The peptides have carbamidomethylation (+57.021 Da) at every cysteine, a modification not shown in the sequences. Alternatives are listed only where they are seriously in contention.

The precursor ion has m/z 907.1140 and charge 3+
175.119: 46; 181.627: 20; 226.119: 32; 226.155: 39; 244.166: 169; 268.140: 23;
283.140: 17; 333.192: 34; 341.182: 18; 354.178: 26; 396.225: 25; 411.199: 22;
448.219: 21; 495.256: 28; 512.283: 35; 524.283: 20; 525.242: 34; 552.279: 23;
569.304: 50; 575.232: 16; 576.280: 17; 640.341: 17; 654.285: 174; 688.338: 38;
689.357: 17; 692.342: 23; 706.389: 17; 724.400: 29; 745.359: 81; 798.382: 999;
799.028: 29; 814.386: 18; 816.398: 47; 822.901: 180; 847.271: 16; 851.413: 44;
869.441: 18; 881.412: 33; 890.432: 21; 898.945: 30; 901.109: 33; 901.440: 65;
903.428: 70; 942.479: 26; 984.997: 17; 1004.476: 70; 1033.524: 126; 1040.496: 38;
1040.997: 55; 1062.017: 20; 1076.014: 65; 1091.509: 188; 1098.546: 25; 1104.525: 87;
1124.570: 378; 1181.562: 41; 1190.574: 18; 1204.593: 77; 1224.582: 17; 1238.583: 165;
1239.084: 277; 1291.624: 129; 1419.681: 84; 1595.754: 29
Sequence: (pyro)-QRQEEPPPGPQRPDPSASAAAGPGNPK (confident)
PTMs: cyclisation to pyroglutamate on the N-terminus
Elemental formula: C115H179N37O40
Precursor mass error: +3.4 ppm
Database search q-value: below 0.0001
Measured neutral mass: 2718.320 Da
Peak annotations: 798.38 -> b14++ | 1124.57 -> y13 | 1239.08 -> b25++ M+1 | 654.29 -> b5 | 244.17 -> y2 | 1238.58 -> b25++ | 1033.52 -> y22++ | 1104.53 -> b22++ | 1076.01 -> b21++ | 901.44 -> parent-NH3+++ | 1041.00 -> b20++ M+1 | 569.30 -> y6 | 1181.56 -> b24++ | 226.16 -> y2-H2O | 1040.50 -> b20++ | 512.28 -> y5 | 525.24 -> b4 | 881.41 -> b16-H2O++ | 901.11 -> parent-H2O+++ | 226.12 -> internal PQ | 1595.75 -> b14 | 495.26 -> y5-NH3 | 552.28 -> y6-NH3 | 692.34 -> b12++ | 268.14 -> b2 | 890.43 -> b16++ | 869.44 -> y10 | 341.18 -> y3-NH3 | 283.14 -> internal GPQ | 640.34 -> y7 | 985.00 -> y21++

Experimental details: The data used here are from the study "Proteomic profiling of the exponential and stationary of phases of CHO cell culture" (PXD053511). The sample was taken from Cricetulus griseus. Sample details: strain: CHO-K1GS (non-antibody producing); material: cell pellet; medium: CD FortiCHO with 4 mM L-glutamine; treatment: cycloheximide before harvest; dose: 100 µg/ml for 5 min; time: 96 h (exponential phase). Proteins were cut into peptides with trypsin. The spectra come from Orbitrap Eclipse, and fragmentation was by HCD.